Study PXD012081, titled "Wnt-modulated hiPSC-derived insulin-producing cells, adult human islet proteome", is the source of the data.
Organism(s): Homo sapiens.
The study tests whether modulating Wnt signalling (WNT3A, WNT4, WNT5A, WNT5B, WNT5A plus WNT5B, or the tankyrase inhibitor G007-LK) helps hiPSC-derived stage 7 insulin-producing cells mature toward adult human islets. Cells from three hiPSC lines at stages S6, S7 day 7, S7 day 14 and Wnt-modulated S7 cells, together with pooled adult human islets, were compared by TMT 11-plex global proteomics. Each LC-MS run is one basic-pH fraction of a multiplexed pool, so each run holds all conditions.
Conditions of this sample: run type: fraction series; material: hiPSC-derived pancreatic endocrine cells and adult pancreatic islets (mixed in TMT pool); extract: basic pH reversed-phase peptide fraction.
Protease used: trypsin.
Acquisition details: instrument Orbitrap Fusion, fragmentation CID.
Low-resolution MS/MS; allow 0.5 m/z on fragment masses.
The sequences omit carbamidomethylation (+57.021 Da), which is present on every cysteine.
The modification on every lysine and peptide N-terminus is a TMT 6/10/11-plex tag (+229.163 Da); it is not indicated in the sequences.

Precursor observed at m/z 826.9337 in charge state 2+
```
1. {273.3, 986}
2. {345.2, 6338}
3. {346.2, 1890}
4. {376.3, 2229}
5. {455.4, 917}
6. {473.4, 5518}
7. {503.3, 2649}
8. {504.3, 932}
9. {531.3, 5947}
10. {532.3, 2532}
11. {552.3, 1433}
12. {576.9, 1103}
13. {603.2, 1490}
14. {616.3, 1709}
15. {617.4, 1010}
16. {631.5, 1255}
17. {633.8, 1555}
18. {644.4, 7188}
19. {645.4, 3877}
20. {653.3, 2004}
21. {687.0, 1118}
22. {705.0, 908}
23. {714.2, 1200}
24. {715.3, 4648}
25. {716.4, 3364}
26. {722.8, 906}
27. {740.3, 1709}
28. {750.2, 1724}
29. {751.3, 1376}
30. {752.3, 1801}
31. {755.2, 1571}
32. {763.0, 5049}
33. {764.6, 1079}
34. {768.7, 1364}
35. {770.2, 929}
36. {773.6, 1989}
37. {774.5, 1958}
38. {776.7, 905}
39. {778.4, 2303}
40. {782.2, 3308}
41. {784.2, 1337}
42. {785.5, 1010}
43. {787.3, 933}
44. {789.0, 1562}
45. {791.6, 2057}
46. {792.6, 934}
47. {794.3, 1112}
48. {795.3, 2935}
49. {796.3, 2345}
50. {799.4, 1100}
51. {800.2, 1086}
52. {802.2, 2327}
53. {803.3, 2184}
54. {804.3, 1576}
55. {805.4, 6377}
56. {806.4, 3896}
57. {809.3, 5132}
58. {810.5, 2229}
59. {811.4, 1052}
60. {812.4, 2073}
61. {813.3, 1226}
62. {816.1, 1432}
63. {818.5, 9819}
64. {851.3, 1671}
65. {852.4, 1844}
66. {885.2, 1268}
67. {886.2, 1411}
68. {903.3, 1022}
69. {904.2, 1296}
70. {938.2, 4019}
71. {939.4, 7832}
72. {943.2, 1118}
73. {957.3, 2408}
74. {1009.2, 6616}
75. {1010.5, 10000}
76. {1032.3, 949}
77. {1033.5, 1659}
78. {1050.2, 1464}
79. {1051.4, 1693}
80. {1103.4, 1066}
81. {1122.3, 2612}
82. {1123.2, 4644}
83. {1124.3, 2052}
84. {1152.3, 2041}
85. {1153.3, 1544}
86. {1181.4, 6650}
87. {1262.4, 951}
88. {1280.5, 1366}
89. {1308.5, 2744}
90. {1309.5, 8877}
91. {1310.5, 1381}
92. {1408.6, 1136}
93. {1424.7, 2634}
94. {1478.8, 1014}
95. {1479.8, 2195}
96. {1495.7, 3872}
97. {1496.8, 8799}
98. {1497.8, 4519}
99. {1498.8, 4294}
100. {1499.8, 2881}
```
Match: DWLASTFTQQAR
How sure: near certain, 99%
PTMs: only the fixed ones; Formula: C71[13C]4H114N19[15N]O22; Error: +0.4 ppm; Cleavages seen: 8 of 11; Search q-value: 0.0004
Peak identities:
m/z 345.2: b1
m/z 503.3: a2
m/z 531.3: b2
m/z 532.3: b2 iso1
m/z 603.2: y5
m/z 616.3: a3
m/z 644.4: b3
m/z 645.4: b3 iso1
m/z 715.3: b4
m/z 750.2: y6
m/z 851.3: y7
m/z 903.3: b6
m/z 938.2: y8
m/z 1009.2: y9
m/z 1308.5: y11
m/z 1478.8: b11